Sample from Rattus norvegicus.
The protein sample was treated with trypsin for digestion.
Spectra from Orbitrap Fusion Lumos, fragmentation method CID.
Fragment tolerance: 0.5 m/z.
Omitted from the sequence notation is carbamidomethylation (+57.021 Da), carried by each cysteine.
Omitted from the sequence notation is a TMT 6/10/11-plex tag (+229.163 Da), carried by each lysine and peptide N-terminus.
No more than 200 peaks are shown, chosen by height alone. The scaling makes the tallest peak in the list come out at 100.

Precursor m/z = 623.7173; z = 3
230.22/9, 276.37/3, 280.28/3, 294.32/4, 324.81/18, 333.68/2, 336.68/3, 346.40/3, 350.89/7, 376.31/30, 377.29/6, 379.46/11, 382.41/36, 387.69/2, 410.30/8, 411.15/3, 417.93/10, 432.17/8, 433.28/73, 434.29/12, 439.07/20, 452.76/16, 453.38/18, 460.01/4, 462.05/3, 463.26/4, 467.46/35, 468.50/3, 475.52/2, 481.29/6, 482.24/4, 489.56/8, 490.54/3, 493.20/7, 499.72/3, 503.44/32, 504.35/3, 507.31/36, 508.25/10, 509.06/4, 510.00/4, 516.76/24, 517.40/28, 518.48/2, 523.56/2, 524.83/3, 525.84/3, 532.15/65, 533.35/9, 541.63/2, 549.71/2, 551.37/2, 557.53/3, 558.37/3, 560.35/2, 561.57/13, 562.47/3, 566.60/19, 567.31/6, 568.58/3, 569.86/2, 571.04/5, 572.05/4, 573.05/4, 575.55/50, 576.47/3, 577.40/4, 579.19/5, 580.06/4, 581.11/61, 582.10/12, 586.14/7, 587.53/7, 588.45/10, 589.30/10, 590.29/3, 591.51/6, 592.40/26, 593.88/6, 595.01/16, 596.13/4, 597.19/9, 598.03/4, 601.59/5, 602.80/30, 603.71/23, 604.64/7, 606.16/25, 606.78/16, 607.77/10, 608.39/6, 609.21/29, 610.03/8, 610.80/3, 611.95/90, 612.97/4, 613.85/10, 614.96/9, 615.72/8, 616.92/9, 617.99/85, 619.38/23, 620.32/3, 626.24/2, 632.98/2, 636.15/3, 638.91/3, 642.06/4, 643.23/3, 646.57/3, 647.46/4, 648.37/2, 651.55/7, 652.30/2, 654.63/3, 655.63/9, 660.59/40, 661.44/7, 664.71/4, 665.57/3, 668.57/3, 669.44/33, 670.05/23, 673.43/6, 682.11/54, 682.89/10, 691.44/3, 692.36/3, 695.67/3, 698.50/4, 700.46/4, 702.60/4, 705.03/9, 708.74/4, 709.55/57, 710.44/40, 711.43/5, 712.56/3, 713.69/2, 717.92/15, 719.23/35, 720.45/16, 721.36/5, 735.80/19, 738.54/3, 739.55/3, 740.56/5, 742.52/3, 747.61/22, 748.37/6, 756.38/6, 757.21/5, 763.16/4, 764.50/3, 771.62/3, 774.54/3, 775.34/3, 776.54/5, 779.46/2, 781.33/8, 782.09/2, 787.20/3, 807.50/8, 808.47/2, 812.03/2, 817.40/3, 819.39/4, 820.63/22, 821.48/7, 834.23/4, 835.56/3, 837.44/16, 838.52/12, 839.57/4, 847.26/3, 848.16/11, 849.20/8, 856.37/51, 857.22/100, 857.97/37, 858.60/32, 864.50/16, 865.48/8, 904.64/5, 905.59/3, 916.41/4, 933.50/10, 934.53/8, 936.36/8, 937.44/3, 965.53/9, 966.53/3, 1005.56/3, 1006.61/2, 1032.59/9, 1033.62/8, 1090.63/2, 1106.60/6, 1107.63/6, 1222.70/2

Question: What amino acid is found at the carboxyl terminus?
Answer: Lysine (K)

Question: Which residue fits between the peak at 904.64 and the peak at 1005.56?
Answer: Observed difference: 100.92. Matching residue: threonine (T). Residue mass: 101.05.

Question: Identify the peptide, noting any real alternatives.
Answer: KLGFTGSTSVGK
How sure: 0.99

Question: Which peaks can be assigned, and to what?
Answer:
y1 +K	376.31
y2 +G	433.28
y4 +SV	619.38
y6 +ST	807.50
y7 +G	864.50
y8 +T	965.53
b2 +KL	700.46
b3++ +G	379.46
b4 +F	904.64
b4++	452.76
b5 +T	1005.56
b5++	503.44
b7++ +GS	575.55
b9++ +TS	669.44
b10++ +V	719.23
b11++ +G	747.61
b8-H2O++	616.92
b9-H2O++	660.59
y3 or b6++	532.15
p-H2O+++	617.99
y1 M+1	377.29
y2 M+1	434.29
y4 M+1	620.32
y6 M+1	808.47
y7 M+1	865.48
b4 M+1	905.59
y8 M+1	966.53
b5 M+1	1006.61

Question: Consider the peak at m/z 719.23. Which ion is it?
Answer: That's b10++ at m/z 719.23, in other words the first 10 residues (KLGFTGSTSV), charge 2+.

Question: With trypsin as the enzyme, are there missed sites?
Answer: n = 1; after K1.

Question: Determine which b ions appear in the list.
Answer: b2, b3, b4, b5, b7, b9, b10 and b11.

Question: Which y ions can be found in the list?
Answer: y1, y2, y4, y6, y7 and y8.